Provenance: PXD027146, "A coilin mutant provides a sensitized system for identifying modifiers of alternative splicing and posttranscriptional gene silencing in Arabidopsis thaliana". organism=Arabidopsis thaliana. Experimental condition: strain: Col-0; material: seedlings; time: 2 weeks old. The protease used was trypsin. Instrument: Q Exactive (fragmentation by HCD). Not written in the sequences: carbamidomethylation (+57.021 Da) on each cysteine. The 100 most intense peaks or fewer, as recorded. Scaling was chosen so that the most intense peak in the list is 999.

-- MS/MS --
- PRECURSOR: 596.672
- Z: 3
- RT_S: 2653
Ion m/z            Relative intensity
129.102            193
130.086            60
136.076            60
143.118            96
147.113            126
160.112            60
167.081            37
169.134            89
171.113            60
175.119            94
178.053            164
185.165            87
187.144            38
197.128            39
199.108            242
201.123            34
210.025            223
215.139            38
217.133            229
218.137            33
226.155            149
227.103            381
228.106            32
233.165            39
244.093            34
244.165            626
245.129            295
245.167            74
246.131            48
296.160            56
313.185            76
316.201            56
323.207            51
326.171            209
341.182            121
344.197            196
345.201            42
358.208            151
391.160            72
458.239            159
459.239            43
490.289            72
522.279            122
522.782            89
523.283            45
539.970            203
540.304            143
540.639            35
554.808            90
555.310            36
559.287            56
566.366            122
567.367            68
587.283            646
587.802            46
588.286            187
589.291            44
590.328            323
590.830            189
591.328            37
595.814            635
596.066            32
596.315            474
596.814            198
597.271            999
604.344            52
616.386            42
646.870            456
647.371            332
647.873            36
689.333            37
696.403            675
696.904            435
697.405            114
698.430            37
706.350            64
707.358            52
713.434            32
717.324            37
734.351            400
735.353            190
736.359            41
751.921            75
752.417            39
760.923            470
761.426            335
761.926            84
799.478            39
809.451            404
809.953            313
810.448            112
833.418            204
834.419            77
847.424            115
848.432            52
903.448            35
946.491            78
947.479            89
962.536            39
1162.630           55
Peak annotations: 175.12 is y1, 616.39 is y5, 490.29 is y8++, 554.81 is y9++, 590.33 is y10++, 646.87 is y11++, 696.40 is y12++, 760.92 is y13++, 539.97 is y14+++, 171.11 is b2, 698.43 is y6-NH3, 799.48 is y7-NH3, 962.54 is y8-NH3, 1162.63 is y10-NH3, 751.92 is y13-H2O++, 143.12 is a2, 326.17 is int(PEV), 136.08 is immonium Y, 540.30 is y14+++ isotope, 540.64 is y14+++ 2nd isotope, 555.31 is y9++ isotope, 590.83 is y10++ isotope, 591.33 is y10++ 2nd isotope, 647.37 is y11++ isotope, 647.87 is y11++ 2nd isotope, 696.90 is y12++ isotope, 697.41 is y12++ 2nd isotope, 752.42 is y13-H2O++ isotope, 761.43 is y13++ isotope, 761.93 is y13++ 2nd isotope
Assignment: VAPEVIAEYTVTALRR
Certainty: 99%
Other candidates: none
Mods: none; Formula: C80H134N22O24; From protein: Fructose-bisphosphate aldolase 5, cytosolic (FBA5, O65581); Precursor neutral mass: 1786.994 Da; Residues whose order the peaks leave open: V1-A2, Y9-V11, T12-R15